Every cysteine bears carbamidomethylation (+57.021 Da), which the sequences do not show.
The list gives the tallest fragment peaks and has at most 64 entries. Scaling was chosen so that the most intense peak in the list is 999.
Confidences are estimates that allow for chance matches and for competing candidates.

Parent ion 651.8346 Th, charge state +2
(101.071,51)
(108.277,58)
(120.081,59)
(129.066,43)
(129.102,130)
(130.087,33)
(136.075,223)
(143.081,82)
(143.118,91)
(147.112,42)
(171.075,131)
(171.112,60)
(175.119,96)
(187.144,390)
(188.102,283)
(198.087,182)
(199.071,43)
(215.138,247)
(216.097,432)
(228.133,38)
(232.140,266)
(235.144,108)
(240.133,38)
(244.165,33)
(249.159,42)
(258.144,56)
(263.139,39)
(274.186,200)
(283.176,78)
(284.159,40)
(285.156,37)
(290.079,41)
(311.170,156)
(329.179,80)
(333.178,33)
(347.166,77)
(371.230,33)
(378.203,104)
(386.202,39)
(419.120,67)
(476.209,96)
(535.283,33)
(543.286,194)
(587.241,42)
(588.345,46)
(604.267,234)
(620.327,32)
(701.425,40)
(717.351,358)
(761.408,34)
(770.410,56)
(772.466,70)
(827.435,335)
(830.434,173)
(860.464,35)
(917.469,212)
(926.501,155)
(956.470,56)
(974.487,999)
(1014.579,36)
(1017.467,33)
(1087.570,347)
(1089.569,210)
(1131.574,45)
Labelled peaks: 175.119 y1 +R, 232.140 y2 +G, 347.166 y3 +D, 476.209 y4 +E, 604.267 y5 +Q, 717.351 y6 +L, 830.434 y7 +L, 917.469 y8 +S, 974.487 y9 +G, 1087.570 y10 +L, 216.097 b2 +NT, 329.179 b3 +L, 386.202 b4 +G, 587.241 y5-NH3, 956.470 y9-H2O, 535.283 y10-H2O++, 198.087 b2-H2O, 199.071 b2-NH3, 311.170 b3-H2O, 188.102 a2, 143.118 internal-LG-CO, 171.112 internal-LG, 187.144 internal-TL-CO, 215.138 internal-TL, 240.133 internal-LGS-H2O, 258.144 internal-LGS, 371.230 internal-LGSL, 101.071 imm(Q)
ID: NTLGSLLQEDGR
Assignment confidence: 0.99
PTMs: none
Molecular formula: C53H91N17O21
Theoretical neutral mass: 1301.6575 Da
Precursor error: -2.2 ppm
Share of listed intensity explained: 63%
Backbone bonds with an ion: 10 of 11
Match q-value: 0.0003
Protein's organism: Marchantia polymorpha
Order not shown by the fragments: N1-T2
Probable second peptide in the scan: CEEIALSGGLVR (2+), giving 274.186 y2, 290.079 b2, 419.120 b3, 588.345 y6, 701.425 y7, 772.466 y8

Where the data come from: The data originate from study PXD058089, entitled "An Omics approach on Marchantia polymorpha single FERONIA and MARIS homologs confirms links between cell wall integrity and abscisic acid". The material is from Marchantia polymorpha. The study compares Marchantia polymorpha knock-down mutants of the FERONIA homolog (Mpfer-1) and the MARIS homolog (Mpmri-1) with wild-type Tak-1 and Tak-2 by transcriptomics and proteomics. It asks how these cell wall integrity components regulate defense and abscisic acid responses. Conditions of this sample: run type: fraction series; material: thallus with rhizoids; pooled conditions: Tak-1, Tak-2, Mpfer-1, Mpmri-1; extract: strong cation exchange fractionation; fraction: SCX fraction 5. Cleavage enzyme: trypsin. Instrument = Q Exactive Plus; fragmentation = HCD.